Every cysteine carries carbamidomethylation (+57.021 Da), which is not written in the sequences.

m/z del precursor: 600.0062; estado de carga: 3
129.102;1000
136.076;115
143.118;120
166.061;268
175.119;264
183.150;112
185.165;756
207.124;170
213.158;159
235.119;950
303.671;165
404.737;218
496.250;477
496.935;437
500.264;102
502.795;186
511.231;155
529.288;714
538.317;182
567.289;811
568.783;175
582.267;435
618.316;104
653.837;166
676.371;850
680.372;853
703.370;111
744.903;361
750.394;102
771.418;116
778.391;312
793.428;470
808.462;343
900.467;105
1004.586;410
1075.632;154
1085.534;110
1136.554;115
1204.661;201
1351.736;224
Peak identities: 175.119 = y1 +R, 496.250 = y4 +YSA, 567.289 = y5 +A, 680.372 = y6 +L, 808.462 = y7 +K, 404.737 = y7²⁺, 1004.586 = y9 +PV, 502.795 = y9²⁺, 1075.632 = y10 +A, 538.317 = y10²⁺, 1204.661 = y11 +E, 1351.736 = y12 +F, 676.371 = y12²⁺, 744.903 = y13²⁺ +H, 496.935 = y13³⁺, 793.428 = y14²⁺ +P, 529.288 = y14³⁺, 213.158 = b2 +LV, 185.165 = a2, 207.124 = internal PH-CO, 235.119 = internal PH, 511.231 = internal PHFE, 582.267 = internal PHFEA, 136.076 = immonium Y
Hits:
  LVPHFEAPVKLAYSAR	0.99
Mods: none
Formula: C85H132N22O21
Monoisotopic mass: 1796.9937 Da
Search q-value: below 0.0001
Precursor neutral mass: 1796.997 Da
Order not fixed by the main ion series: L1-V2, P8-V9, Y13-A15

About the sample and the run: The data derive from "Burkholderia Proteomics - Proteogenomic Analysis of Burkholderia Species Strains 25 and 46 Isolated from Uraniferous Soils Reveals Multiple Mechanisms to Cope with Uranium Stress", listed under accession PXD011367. The sample was taken from Burkholderia sp. H5.7(2011). Recorded for this sample: strain: SRS-46; genome: SAMN08567954; material: cells; treatment: uranyl nitrate; dose: 1000 µM uranium; time: 1 day; medium: 4 M medium with 0.04% yeast extract. The digestion used trypsin. Data acquired on Q Exactive.